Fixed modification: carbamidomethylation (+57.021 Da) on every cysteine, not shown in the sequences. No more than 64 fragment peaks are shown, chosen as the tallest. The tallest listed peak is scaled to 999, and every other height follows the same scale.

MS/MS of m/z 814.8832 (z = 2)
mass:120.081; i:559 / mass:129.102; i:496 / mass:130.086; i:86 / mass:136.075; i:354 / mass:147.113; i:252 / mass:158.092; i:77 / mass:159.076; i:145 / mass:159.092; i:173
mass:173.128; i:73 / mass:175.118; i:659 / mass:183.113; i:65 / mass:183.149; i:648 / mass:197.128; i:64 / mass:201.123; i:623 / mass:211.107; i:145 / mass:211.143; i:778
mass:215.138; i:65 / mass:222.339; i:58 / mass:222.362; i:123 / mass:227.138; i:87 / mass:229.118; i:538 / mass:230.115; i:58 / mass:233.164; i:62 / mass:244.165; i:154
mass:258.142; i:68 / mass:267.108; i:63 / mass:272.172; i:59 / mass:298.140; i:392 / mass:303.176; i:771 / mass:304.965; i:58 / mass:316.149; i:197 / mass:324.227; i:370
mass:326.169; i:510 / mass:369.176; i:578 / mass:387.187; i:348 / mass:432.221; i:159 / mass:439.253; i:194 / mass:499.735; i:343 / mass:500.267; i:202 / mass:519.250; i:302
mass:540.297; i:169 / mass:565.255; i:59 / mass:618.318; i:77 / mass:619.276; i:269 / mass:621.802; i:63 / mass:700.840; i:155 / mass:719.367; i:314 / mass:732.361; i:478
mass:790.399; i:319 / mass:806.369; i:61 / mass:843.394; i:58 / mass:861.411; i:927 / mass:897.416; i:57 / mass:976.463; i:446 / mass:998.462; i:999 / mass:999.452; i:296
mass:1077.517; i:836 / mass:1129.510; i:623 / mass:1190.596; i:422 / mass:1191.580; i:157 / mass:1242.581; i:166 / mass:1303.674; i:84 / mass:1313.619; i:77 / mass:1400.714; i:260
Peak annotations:
158.09 → y1-NH3
159.08 → SA internal
175.12 → y1
201.12 → a2
211.11 → b2-H2O
229.12 → b2
267.11 → HE internal
298.14 → b3-H2O
303.18 → y3
316.15 → b3
369.18 → b4-H2O
387.19 → b4
499.74 → y9++
500.27 → b5
565.26 → y10++
619.28 → y6
621.80 → y11++
700.84 → y13++
732.36 → y7
806.37 → precursor-NH3++
843.39 → y8-H2O
861.41 → y8
897.42 → b8
998.46 → y9
1129.51 → y10
1242.58 → y11
1313.62 → y12
Match: DLSALMHELSNDGAR, firm, 99%
Mods: none
Precursor error: -6.5 ppm
Explained intensity: 50%
Bond coverage: 10 of 14
Protein match: BTB/POZ domain-containing protein 10 (Btbd10, Q80X66)
Residues: 268-282
Neutral mass: 1627.752 Da
Order taken from the database: D1-L2, S10-D12, G13-A14

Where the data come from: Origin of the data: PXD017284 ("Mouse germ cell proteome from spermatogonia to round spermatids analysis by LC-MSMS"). The analysed material came from Mus musculus. Sample conditions: material: male germ cells; fraction: fraction 2. Protein cleavage by trypsin. MS/MS on Q Exactive HF, fragmentation by HCD.